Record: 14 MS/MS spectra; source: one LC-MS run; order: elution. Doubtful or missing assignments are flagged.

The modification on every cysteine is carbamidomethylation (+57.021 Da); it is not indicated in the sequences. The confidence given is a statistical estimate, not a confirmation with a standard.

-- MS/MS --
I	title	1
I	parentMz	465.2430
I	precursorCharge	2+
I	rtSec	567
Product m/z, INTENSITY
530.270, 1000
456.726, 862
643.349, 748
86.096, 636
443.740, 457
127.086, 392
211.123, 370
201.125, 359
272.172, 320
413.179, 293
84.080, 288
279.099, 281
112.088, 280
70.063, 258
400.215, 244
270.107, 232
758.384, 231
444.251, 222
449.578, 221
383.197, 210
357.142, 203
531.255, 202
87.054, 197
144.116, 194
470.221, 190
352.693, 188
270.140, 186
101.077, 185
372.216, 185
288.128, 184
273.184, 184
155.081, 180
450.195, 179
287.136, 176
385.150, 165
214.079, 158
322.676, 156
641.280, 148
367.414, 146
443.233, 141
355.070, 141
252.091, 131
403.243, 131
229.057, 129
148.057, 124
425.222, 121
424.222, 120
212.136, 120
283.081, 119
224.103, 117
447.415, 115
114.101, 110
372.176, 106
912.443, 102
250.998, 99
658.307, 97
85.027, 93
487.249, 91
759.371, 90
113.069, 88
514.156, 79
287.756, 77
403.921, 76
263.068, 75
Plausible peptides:
- K[Carbamyl]DISGNPR 70%
- [Carbamyl]-KDISGNPR 20%
Peak assignments (top candidate): 70.063: P immonium | 86.096: L/I immonium | 87.054: N immonium | 112.088: R-NH3 immonium | 144.116: a1 | 270.107: b2-NH3 | 272.172: y2 | 287.136: b2 | 383.197: b3-NH3 | 400.215: b3 | 425.222: y4-H2O | 443.233: y4 | 456.726: precursor-NH3^2 | 470.221: b4-NH3 | 487.249: b4 | 530.270: y5 | 641.280: b6-NH3 | 643.349: y6 | 658.307: b6 | 758.384: y7

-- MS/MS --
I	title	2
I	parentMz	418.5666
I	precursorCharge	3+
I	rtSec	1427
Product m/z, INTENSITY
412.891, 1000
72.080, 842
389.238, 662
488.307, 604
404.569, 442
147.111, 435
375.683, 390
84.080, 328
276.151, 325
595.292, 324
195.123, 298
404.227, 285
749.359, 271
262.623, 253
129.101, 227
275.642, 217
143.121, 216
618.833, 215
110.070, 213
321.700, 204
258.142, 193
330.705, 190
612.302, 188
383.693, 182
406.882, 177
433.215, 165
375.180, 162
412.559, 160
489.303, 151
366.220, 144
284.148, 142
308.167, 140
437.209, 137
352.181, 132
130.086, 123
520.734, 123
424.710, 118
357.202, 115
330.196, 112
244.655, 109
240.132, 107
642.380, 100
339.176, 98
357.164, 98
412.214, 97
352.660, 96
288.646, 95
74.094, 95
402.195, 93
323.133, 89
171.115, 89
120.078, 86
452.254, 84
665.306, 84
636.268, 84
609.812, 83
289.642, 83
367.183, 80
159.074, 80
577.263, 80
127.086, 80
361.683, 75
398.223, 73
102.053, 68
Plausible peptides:
- GLHESAK[Carbamyl]VIEK 90%
Modified residues: carbamylation on K7
Precursor mass error: +0.3 ppm
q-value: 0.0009
Protein match: 40S ribosomal protein S12 (L484_013506, W9R0I8)
Peak assignments: 72.080: V immonium | 84.080: K-NH3 immonium | 102.053: E immonium | 110.070: H immonium | 129.101: y1-H2O | 130.086: y1-NH3 | 147.111: y1 | 159.074: SA internal | 171.115: b2 | 195.123: y3^2 | 244.655: y4^2 | 258.142: y2-H2O | 262.623: b5^2 | 276.151: y2 | 308.167: b3 | 321.700: y5-NH3^2 | 375.180: b7-NH3^2 | 383.693: b7^2 | 389.238: y3 | 412.559: precursor-H2O^3 | 412.891: precursor-NH3^3 | 424.710: b8-NH3^2 | 437.209: b4 | 488.307: y4 | 577.263: b6-H2O | 595.292: b6 | 642.380: y5-NH3 | 749.359: b7-NH3

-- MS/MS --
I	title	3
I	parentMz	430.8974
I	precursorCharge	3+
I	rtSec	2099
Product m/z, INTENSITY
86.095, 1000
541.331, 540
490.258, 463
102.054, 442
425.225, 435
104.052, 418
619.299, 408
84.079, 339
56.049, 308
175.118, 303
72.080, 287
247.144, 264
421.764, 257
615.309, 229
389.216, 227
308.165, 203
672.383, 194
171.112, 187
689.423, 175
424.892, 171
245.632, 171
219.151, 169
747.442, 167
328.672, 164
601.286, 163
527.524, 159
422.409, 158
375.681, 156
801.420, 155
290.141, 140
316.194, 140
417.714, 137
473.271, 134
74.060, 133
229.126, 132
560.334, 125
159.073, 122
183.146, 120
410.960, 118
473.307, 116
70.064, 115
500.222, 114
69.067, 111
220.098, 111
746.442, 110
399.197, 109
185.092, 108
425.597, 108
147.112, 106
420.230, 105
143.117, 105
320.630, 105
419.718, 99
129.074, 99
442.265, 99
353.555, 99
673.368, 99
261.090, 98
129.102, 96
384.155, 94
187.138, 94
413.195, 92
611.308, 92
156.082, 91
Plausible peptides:
- KVAE[Methyl]VMETVDR 65%
- K[Methyl]VAEVMETVDR 25%
Protein match: protein-L-isoaspartate(D-aspartate) O-methyltransferase (L484_018948, W9RSM5)
Peak assignments (top candidate): 72.080: V immonium | 74.060: T immonium | 84.079: K-NH3 immonium | 102.054: E immonium | 104.052: M immonium | 175.118: y1 | 245.632: y4^2 | 290.141: y2 | 375.681: y6^2 | 389.216: y3 | 424.892: precursor-H2O^3 | 425.225: precursor-NH3^3 | 442.265: b4 | 490.258: y4 | 541.331: b5 | 601.286: y5-H2O | 619.299: y5 | 672.383: b6 | 801.420: b7

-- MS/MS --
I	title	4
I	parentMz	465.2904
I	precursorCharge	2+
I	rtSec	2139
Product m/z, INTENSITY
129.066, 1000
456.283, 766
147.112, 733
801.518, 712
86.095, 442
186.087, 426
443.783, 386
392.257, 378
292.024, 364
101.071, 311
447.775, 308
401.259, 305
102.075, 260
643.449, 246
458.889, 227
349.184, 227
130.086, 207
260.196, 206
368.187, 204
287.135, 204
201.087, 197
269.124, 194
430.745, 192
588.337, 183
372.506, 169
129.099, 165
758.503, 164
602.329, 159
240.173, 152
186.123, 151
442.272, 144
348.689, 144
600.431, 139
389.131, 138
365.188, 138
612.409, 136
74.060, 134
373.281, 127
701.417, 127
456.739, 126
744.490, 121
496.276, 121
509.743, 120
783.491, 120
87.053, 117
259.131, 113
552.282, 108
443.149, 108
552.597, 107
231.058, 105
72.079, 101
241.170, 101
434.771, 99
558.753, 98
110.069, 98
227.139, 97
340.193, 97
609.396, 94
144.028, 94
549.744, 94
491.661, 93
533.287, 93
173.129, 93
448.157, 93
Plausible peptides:
- GAGTVK[Carbamyl]LLK 90%
Modified residues: carbamylation on K6
Precursor mass error: -4.6 ppm
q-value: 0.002
Protein match: Ran-binding protein 1-b-like protein (L484_007590, W9RUR3)
Peak assignments: 72.079: V immonium | 74.060: T immonium | 86.095: L/I immonium | 101.071: a2 | 129.066: b2 | 130.086: y1-NH3 | 147.112: y1 | 186.087: b3 | 260.196: y2 | 269.124: b4-H2O | 287.135: b4 | 373.281: y3 | 392.257: y7-H2O^2 | 401.259: y7^2 | 456.283: precursor-H2O^2 | 643.449: y5 | 744.490: y6 | 801.518: y7

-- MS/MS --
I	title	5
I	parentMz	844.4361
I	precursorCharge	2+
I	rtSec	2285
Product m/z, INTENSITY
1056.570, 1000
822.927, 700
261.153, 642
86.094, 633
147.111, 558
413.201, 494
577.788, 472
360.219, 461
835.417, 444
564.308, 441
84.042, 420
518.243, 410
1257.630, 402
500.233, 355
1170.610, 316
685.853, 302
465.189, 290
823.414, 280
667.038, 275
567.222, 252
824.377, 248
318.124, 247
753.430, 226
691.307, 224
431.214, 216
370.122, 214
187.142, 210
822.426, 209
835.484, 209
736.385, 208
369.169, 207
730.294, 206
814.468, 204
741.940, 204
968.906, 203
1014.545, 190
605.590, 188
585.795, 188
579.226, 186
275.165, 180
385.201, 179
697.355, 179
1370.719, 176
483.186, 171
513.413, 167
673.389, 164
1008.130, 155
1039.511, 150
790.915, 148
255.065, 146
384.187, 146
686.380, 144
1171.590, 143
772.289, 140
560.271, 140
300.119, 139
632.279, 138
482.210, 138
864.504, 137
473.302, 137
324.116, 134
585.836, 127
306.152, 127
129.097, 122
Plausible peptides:
- ESTLSNPDK[Carbamyl]AEIVNK 85%
Modified residues: carbamylation on K9
Precursor mass error: +9.0 ppm
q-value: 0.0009
Protein match: NmrA-like domain-containing protein (L484_018564, W9QRT5)
Peak assignments: 84.042: E-H2O immonium | 86.094: L/I immonium | 147.111: y1 | 261.153: y2 | 300.119: b3-H2O | 318.124: b3 | 360.219: y3 | 384.187: PDK[Carbamyl] internal | 413.201: b4-H2O | 431.214: b4 | 473.302: y4 | 500.233: b5-H2O | 518.243: b5 | 585.795: y10^2 | 632.279: b6 | 673.389: y6 | 685.853: y12^2 | 736.385: y13^2 | 835.417: precursor-H2O^2 | 1039.511: y9-NH3 | 1056.570: y9 | 1170.610: y10 | 1257.630: y11 | 1370.719: y12

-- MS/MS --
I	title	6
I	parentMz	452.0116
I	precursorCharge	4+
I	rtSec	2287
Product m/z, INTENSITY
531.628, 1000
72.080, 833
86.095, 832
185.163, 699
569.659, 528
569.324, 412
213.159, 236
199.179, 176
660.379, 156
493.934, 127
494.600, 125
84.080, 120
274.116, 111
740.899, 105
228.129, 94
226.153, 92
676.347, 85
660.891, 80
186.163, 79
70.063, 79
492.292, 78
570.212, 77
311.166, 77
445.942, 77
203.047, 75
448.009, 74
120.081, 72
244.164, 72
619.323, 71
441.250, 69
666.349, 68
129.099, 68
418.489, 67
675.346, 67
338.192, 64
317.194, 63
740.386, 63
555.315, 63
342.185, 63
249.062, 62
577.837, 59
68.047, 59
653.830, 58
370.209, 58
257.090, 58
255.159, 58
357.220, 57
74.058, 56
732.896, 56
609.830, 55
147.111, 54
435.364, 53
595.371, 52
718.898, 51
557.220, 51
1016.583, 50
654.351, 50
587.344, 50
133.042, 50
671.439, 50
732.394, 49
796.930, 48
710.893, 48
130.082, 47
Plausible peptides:
- VILCSHLGRPK[Carbamyl]GVTPK 35%
Peak assignments: 70.063: P immonium | 72.080: V immonium | 84.080: K-NH3 immonium | 86.095: L/I immonium | 133.042: C(cam) immonium | 147.111: y1 | 185.163: a2 | 213.159: b2 | 226.153: y2-H2O | 244.164: y2 | 493.934: y13^3 | 531.628: y14^3 | 569.324: y15^3 | 569.659: y15^3 isotope | 660.379: y12^2 | 740.386: y13^2 | 796.930: y14^2

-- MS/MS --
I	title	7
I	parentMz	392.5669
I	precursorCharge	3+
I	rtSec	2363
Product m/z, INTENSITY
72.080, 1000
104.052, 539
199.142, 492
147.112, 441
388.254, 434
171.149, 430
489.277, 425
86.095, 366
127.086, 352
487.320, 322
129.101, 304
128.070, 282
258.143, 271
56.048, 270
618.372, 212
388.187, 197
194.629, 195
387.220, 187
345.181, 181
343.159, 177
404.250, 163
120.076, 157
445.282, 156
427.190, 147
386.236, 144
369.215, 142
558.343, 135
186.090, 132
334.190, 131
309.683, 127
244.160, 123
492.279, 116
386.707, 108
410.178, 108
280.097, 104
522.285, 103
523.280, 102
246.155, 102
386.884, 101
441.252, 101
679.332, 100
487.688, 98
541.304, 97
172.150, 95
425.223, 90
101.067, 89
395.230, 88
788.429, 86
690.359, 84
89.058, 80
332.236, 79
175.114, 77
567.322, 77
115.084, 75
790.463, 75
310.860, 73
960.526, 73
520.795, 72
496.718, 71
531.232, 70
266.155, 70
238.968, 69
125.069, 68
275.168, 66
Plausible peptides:
- VVSTK[Carbamyl]MVLQK 90%
Modified residues: carbamylation on K5
Precursor mass error: +3.8 ppm
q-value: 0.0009
Protein match: Single-stranded DNA binding protein Ssb-like OB fold domain-containing protein (L484_027775, W9RCR1)
Peak assignments: 72.080: V immonium | 86.095: L/I immonium | 104.052: M immonium | 129.101: y1-H2O | 147.112: y1 | 171.149: a2 | 172.150: a2 isotope | 194.629: y3^2 | 199.142: b2 | 244.160: y4^2 | 258.143: y2-NH3 | 275.168: y2 | 309.683: y5^2 | 345.181: b6^2 | 369.215: b4-H2O | 386.884: precursor-NH3^3 | 387.220: b4 | 388.254: y3 | 395.230: y6^2 | 487.320: y4 | 489.277: y8^2 | 541.304: b5-NH3 | 618.372: y5 | 788.429: b7 | 960.526: y8-NH3

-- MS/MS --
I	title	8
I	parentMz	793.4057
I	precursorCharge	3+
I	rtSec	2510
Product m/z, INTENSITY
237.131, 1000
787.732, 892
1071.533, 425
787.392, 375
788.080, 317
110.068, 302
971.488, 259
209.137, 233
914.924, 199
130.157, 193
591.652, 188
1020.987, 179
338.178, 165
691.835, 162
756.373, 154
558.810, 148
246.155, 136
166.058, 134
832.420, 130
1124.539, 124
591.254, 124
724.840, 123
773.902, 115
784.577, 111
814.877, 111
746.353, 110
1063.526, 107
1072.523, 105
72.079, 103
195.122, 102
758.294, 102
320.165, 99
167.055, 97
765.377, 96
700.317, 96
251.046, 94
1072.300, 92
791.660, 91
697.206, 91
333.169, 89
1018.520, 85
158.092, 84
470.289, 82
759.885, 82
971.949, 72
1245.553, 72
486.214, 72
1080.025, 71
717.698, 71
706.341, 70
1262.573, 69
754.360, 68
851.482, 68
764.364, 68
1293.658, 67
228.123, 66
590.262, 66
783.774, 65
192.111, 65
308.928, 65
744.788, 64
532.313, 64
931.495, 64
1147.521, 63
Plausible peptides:
- VHTVLISTQHDESVSNE[Methyl]EIAR 45%
- VHTVLISTQHDESVSNEE[Methyl]IAR 45%
Protein match: S-adenosylmethionine synthase (L484_022555, W9R8A3)
Peak assignments (top candidate): 72.079: V immonium | 110.068: b2-H2O^2 | 158.092: y1-NH3 | 209.137: a2 | 237.131: b2 | 246.155: y2 | 338.178: b3 | 558.810: b10^2 | 700.317: y12^2 | 764.364: y13^2 | 765.377: b14-NH3^2 | 773.902: b14^2 | 787.392: precursor-H2O^3 | 787.732: precursor-NH3^3 | 814.877: y14^2 | 832.420: y7 | 851.482: b8 | 914.924: y16^2 | 931.495: y8 | 971.488: y17^2 | 1018.520: y9 | 1071.533: y19^2 | 1245.553: y11-NH3 | 1262.573: y11

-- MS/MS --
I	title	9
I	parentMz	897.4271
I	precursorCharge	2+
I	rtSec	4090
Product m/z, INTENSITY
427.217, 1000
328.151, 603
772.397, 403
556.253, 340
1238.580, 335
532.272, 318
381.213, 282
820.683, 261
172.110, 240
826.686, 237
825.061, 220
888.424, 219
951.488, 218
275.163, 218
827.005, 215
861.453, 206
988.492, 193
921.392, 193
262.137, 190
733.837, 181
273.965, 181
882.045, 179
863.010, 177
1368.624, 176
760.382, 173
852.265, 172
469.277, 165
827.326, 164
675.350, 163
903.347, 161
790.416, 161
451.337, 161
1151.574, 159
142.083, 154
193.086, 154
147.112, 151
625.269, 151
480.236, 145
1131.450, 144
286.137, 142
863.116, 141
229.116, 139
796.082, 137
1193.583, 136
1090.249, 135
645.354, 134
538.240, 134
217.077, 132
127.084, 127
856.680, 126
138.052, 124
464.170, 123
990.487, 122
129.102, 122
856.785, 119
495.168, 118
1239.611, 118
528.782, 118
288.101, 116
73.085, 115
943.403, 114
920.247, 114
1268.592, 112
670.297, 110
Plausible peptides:
- [Formyl]-LEGVESYDIDIEQQK 90%
Modified residues: formylation on the N-terminus
Precursor mass error: +1.6 ppm
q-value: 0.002
Protein match: Copper transport protein ATOX1 (L484_018316, W9QGD7)
Peak assignments: 129.102: y1-H2O | 147.112: y1 | 286.137: EGV internal | 328.151: b3 | 427.217: b4 | 495.168: ESYD internal | 532.272: y4 | 538.240: b5-H2O | 556.253: b5 | 645.354: y5 | 760.382: y6 | 888.424: precursor-H2O^2 | 921.392: b8 | 988.492: y8 | 1238.580: y10

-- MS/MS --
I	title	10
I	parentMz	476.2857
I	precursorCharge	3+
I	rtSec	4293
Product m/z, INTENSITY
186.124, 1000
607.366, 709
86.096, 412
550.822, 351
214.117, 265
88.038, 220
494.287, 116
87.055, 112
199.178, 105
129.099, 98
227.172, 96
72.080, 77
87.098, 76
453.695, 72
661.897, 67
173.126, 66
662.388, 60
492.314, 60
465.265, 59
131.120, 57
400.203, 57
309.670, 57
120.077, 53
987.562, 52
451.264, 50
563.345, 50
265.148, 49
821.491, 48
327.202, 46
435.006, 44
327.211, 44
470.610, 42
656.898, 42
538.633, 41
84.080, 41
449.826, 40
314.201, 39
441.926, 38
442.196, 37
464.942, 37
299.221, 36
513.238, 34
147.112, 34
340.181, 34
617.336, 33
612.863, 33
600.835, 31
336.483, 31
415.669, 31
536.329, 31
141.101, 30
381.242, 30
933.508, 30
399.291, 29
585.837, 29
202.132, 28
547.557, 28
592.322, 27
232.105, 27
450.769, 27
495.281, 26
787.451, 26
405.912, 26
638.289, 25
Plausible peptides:
- NVILSISHAVFVK 99%
Modified residues: none
Precursor mass error: +0.6 ppm
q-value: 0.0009
Protein match: NmrA-like domain-containing protein (L484_018564, W9QRT5)
Peptide ends: one end was not made by the enzyme
Peak assignments: 72.080: V immonium | 84.080: K-NH3 immonium | 86.096: L/I immonium | 87.055: a1 | 87.098: L/I immonium isotope | 120.077: F immonium | 147.112: y1 | 186.124: a2 | 199.178: IL-CO internal | 214.117: b2 | 227.172: IL internal | 327.202: b3 | 450.769: y8^2 | 470.610: precursor-NH3^3 | 492.314: y4 | 494.287: y9^2 | 550.822: y10^2 | 563.345: y5 | 607.366: y11^2 | 656.898: y12^2 | 787.451: y7 | 987.562: y9

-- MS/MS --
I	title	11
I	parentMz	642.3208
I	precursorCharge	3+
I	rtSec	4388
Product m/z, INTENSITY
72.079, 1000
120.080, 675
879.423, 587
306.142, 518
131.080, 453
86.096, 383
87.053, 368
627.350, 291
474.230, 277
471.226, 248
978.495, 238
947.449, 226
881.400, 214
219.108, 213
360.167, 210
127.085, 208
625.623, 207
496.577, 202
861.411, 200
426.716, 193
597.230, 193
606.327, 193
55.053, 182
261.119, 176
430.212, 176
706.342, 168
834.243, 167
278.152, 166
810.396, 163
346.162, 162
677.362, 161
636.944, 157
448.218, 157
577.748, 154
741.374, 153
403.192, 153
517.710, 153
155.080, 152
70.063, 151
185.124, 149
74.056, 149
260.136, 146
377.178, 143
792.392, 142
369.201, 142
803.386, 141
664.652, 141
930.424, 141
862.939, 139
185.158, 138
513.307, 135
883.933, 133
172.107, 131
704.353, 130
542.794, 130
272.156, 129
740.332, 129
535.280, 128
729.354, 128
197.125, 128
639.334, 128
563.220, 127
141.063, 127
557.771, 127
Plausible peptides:
- SAFAAAEQK[Carbamyl]VSDAGSAIMK 85%
Modified residues: carbamylation on K9
Precursor mass error: +2.4 ppm
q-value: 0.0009
Protein match: Protein vip1 (L484_017758, W9RDT5)
Peak assignments: 72.079: V immonium | 86.096: L/I immonium | 120.080: F immonium | 131.080: a2 | 141.063: b2-H2O | 278.152: y2 | 306.142: b3 | 377.178: b4 | 430.212: b5-H2O | 448.218: b5 | 474.230: b9^2 | 606.327: y6 | 639.334: y12^2 | 677.362: y7 | 792.392: y8 | 810.396: y16^2 | 861.411: y9-H2O | 879.423: y9 | 881.400: b18-NH3^2 | 883.933: y17^2 | 930.424: b9-NH3 | 947.449: b9 | 978.495: y10

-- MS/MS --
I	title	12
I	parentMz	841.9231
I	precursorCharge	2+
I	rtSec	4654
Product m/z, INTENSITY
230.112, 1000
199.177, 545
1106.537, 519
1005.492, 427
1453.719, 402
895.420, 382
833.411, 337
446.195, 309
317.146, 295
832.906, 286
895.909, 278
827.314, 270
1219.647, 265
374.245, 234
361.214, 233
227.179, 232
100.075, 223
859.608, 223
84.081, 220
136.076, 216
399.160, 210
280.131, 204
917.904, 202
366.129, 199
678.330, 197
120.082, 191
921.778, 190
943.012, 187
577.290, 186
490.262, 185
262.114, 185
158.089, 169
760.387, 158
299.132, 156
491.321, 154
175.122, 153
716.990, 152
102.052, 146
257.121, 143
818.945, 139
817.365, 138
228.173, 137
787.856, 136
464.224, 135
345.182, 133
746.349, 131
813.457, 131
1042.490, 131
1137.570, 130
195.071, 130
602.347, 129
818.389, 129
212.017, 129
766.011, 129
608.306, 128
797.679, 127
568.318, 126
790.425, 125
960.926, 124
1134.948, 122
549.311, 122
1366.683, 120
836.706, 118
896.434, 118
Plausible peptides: no confident match

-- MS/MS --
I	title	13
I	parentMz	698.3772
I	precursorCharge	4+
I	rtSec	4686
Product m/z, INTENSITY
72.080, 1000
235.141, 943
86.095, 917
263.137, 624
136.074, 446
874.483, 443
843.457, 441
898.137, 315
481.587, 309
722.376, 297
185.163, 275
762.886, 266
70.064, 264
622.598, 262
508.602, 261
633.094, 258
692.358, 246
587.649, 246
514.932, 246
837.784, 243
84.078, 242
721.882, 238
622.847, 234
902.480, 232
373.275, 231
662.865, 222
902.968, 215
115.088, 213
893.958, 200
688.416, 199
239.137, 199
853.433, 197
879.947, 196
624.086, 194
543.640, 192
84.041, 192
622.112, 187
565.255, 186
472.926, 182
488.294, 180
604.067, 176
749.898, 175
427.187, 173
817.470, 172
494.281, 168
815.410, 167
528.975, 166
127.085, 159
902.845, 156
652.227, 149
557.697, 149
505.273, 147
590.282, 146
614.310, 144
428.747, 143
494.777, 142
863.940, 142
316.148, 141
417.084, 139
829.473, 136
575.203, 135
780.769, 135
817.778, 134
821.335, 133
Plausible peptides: not identified

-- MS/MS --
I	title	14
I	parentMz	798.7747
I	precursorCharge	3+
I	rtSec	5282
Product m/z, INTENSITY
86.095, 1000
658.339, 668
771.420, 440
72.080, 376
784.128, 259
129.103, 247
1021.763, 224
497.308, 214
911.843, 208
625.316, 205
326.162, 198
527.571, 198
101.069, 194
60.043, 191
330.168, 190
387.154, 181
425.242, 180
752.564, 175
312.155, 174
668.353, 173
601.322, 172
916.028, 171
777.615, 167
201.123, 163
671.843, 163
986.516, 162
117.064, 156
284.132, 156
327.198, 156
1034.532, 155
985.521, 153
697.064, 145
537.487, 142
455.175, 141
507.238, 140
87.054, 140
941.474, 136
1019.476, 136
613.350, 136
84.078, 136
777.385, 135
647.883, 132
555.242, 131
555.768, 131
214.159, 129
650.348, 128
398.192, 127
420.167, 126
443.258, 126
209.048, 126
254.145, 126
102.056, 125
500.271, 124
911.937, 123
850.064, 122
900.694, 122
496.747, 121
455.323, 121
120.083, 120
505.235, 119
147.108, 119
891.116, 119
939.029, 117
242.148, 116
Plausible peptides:
- LSELLGIQVVK[Carbamyl]ADDVIGPEVEK 35%
Peak assignments: 60.043: S immonium | 72.080: V immonium | 86.095: L/I immonium | 102.056: E immonium | 129.103: y1-H2O | 201.123: b2 | 312.155: b3-H2O | 330.168: b3 | 425.242: b4-H2O | 443.258: b4 | 601.322: y5 | 613.350: b6 | 647.883: b12^2 | 658.339: y6 | 671.843: y12^2 | 771.420: y7 | 985.521: y9 | 986.516: y9 isotope

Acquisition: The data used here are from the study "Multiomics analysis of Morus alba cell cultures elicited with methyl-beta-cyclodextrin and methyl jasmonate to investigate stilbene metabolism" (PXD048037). Organism of origin: Morus alba. The digesting enzyme was trypsin. MS/MS on 6550 iFunnel Q-TOF LC/MS, fragmentation by CID.